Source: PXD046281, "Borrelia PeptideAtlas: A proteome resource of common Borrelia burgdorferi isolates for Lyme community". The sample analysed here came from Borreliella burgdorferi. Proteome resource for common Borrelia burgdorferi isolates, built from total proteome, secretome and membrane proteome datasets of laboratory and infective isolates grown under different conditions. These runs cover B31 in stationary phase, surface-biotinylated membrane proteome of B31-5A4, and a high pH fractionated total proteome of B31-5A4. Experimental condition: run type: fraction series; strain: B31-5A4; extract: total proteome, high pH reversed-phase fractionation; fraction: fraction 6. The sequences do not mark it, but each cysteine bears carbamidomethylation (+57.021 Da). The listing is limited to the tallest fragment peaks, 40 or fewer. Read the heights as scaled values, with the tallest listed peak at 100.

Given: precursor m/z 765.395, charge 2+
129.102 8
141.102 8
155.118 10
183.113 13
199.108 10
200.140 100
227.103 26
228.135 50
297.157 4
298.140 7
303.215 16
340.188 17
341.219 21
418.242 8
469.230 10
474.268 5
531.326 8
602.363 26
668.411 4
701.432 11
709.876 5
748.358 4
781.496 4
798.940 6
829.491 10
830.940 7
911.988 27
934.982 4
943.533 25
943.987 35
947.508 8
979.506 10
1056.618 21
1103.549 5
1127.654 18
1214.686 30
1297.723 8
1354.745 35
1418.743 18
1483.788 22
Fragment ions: y2 (303.215), y3 (418.242), y4 (531.326), y5 (602.363), y6 (701.432), y7 (829.491), y8 (943.533), y9 (1056.618), y10 (1127.654), y11 (1214.686), y13 (1418.743), y13^2+ (709.876), y1-H2O (129.102), y12-CH4SO (1297.723), y13-CH4SO (1354.745)
Assignment: (-18.01)-EGM(+15.99)SALNQVAIDRK
P(correct): 0.99
Modified residues: cyclisation to pyroglutamate on the N-terminus and oxidation on M3
Matched intensity: 37%
Cleavages seen: 11 of 13
Residues whose order the peaks leave open: G2-M3, R13-K14